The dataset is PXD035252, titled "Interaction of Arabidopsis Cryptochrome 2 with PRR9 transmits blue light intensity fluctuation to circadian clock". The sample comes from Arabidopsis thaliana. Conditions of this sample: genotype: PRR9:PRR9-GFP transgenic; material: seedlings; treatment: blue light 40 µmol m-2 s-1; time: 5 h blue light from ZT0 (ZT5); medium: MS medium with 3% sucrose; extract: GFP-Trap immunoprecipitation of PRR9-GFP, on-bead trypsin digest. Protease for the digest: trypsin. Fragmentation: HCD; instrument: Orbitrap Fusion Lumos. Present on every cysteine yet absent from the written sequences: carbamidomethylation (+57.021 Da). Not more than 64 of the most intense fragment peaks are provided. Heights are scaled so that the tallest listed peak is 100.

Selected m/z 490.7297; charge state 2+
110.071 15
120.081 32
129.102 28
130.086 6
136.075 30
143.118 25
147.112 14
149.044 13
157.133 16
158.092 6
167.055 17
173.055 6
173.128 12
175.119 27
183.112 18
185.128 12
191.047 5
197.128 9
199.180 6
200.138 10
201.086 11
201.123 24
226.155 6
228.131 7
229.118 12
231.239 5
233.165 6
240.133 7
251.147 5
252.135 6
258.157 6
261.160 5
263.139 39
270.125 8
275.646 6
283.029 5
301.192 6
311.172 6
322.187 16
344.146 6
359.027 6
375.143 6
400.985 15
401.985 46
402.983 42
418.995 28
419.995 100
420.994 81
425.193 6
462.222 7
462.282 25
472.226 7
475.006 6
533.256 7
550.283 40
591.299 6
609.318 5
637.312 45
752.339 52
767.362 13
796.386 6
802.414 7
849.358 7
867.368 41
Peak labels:
| m/z | ion |
|---|---|
| 175.119 | y_1 +R |
| 322.187 | y_2 +F |
| 550.283 | y_4 +PM |
| 275.646 | y_4 2+ |
| 637.312 | y_5 +S |
| 752.339 | y_6 +D |
| 867.368 | y_7 +D |
| 229.118 | b_2 +LD |
| 344.146 | b_3 +D |
| 158.092 | y_1-NH3 |
| 533.256 | y_4-NH3 |
| 849.358 | y_7-H2O |
| 201.123 | a_2 |
| 120.081 | immonium F |
Rank 1: LDDSPMFR (near certain, 99%)
PTMs: none
Chemical formula: C42H65N11O14S
Calculated monoisotopic mass: 979.4433 Da
Bonds covered: 6 of 7
Precursor neutral mass: 979.445 Da
Order taken from the database: P5-M6